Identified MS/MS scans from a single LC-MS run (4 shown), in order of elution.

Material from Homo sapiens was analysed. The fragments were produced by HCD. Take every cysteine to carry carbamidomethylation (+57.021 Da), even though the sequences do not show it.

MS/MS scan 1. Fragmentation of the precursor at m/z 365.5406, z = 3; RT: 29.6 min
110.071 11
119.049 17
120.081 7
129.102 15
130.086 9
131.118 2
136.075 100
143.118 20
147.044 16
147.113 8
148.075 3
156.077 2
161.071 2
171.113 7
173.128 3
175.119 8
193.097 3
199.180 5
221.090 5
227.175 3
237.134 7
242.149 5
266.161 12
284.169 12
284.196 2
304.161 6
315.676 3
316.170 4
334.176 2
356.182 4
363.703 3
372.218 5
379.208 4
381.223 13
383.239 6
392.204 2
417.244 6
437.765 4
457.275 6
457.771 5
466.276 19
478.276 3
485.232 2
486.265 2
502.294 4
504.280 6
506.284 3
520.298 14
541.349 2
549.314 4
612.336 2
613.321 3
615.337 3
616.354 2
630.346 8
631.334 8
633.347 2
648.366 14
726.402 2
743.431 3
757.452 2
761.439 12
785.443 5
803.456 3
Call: YGLLQHVHK (99%)
Cleavages seen: 7 of 8
Assignments: 147.113 y(1), 284.169 y(2), 383.239 y(3), 520.298 y(4), 761.439 y(6), 381.223 y(6)²⁺, 437.765 y(7)²⁺, 466.276 y(8)²⁺, 221.090 b(2), 334.176 b(3), 129.102 y(1)-H2O, 130.086 y(1)-NH3, 266.161 y(2)-H2O, 631.334 y(5)-NH3, 193.097 a(2), 143.118 GL-CO internal, 171.113 GL internal, 199.180 LL-CO internal, 227.175 LL internal, 237.134 HV internal, 242.149 LQ internal, 284.196 GLL internal, 379.208 LQH internal, 478.276 LQHV internal, 110.071 immonium H, 136.075 immonium Y

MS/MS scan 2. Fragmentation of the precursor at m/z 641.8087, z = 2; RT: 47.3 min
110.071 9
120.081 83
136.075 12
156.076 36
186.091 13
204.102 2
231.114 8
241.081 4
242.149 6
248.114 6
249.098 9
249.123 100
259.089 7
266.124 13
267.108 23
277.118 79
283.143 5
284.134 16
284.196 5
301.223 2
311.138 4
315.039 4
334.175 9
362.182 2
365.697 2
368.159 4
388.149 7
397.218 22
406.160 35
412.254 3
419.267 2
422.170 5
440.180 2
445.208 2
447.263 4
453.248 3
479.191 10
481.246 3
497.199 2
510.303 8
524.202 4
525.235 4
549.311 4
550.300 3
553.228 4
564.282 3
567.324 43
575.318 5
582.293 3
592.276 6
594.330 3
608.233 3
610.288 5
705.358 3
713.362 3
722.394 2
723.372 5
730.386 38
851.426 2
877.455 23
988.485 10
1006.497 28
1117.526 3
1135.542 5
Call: FEEFYGLLQH (99%)
Cleavages seen: 9 of 9
Assignments: 156.076 y(1), 284.134 y(2), 397.218 y(3), 510.303 y(4), 567.324 y(5), 730.386 y(6), 365.697 y(6)²⁺, 877.455 y(7), 1006.497 y(8), 1135.542 y(9), 277.118 b(2), 406.160 b(3), 553.228 b(4), 266.124 y(2)-H2O, 267.108 y(2)-NH3, 550.300 y(5)-NH3, 713.362 y(6)-NH3, 988.485 y(8)-H2O, 1117.526 y(9)-H2O, 388.149 b(3)-H2O, 249.123 a(2), 525.235 a(4), 242.149 LQ internal, 283.143 FY-CO internal, 284.196 GLL internal, 311.138 FY internal, 334.175 YGL internal, 368.159 FYG internal, 412.254 GLLQ internal, 422.170 EFY-H2O internal, 440.180 EFY internal, 447.263 YGLL internal, 481.246 FYGL internal, 497.199 EFYG internal, 110.071 immonium H, 120.081 immonium F, 136.075 immonium Y

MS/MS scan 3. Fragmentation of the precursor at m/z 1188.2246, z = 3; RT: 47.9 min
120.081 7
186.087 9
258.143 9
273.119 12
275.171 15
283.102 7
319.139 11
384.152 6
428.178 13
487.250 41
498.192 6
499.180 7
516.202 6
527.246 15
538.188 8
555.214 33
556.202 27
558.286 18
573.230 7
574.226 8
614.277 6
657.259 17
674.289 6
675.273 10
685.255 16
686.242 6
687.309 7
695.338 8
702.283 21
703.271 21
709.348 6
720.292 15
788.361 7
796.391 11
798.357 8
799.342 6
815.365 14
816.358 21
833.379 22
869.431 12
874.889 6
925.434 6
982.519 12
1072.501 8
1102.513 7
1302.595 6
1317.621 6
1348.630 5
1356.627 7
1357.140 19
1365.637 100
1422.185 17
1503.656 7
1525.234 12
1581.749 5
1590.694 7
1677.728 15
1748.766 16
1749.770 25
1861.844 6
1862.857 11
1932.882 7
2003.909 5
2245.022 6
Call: ESGQNGFIPSNEVSLAAIASSSNTEFETHAPDQK (99%)
Cleavages seen: 20 of 33
Assignments: 275.171 y(2), 487.250 y(4), 558.286 y(5), 695.338 y(6), 796.391 y(7), 925.434 y(8), 1072.501 y(9), 1302.595 y(11), 1503.656 y(13), 1590.694 y(14), 1677.728 y(15), 1748.766 y(16), 874.889 y(16)²⁺, 1861.844 y(17), 1932.882 y(18), 2003.909 y(19), 1102.513 y(21)²⁺, 1365.637 y(26)²⁺, 1422.185 y(27)²⁺, 516.202 b(5), 573.230 b(6), 720.292 b(7), 833.379 b(8), 258.143 y(2)-NH3, 1356.627 y(26)-H2O²⁺, 1357.140 y(26)-NH3²⁺, 384.152 b(4)-H2O, 498.192 b(5)-H2O, 499.180 b(5)-NH3, 555.214 b(6)-H2O, 556.202 b(6)-NH3, 702.283 b(7)-H2O, 703.271 b(7)-NH3, 815.365 b(8)-H2O, 816.358 b(8)-NH3, 186.087 GQ internal, 273.119 SGQ internal, 319.139 NGF internal, 428.178 PSNE internal, 527.246 PSNEV internal, 614.277 PSNEVS internal, 120.081 immonium F, 1749.770 y(16) 13C, 1862.857 y(17) 13C

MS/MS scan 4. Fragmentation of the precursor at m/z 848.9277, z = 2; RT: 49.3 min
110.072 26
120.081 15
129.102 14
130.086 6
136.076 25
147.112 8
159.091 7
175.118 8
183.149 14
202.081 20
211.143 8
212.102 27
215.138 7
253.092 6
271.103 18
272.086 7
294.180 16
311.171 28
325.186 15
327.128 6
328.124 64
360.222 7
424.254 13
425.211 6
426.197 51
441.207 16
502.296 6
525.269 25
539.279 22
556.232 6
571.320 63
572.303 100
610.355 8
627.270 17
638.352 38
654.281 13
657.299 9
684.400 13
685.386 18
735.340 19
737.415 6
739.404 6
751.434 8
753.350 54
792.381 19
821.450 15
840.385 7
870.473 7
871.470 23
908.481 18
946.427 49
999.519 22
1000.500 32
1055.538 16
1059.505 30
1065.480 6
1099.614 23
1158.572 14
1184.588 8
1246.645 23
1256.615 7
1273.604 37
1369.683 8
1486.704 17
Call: IPNVDVLVGYADIHGD (95%) or IPNVDVLVGYADIGHD (5%)
These differ by one swap of neighbours.
Cleavages seen: 11 of 15
Assignments, assuming the first: 328.124 y(3), 441.207 y(4), 556.232 y(5), 627.270 y(6), 946.427 y(9), 1059.505 y(10), 1158.572 y(11), 1273.604 y(12), 1486.704 y(14), 792.381 y(15)²⁺, 211.143 b(2), 325.186 b(3), 424.254 b(4), 539.279 b(5), 638.352 b(6), 751.434 b(7), 735.340 y(14)-NH3²⁺, 183.149 a(2), 610.355 a(6), 311.171 PNV internal, 426.197 PNVD internal, 110.072 immonium H, 136.076 immonium Y